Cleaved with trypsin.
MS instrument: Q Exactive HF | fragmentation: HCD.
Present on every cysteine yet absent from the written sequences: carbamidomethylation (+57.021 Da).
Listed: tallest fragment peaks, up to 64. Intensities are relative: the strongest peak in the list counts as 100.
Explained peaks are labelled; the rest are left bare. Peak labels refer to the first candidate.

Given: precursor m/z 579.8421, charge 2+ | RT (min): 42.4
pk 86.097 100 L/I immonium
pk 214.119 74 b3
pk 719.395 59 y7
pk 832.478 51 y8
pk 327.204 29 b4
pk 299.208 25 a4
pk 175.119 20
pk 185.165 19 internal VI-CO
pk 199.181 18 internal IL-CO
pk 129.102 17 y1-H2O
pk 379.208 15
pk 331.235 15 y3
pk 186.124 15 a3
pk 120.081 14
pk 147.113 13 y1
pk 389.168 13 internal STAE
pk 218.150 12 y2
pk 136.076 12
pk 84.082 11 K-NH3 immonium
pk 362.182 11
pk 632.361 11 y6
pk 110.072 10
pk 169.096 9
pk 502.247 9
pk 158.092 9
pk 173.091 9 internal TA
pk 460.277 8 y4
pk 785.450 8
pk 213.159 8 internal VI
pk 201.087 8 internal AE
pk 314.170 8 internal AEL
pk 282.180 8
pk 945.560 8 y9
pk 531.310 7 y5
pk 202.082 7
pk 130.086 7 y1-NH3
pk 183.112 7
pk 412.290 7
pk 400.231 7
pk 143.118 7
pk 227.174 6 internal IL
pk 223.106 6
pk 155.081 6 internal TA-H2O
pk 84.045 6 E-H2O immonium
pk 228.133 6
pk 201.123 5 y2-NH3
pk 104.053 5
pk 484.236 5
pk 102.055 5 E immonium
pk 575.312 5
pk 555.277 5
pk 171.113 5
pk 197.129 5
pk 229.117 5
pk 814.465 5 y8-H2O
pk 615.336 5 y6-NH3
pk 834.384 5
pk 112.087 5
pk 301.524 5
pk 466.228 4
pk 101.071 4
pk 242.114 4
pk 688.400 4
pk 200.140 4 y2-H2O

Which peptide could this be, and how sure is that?
GGVILSTAELAK (99%)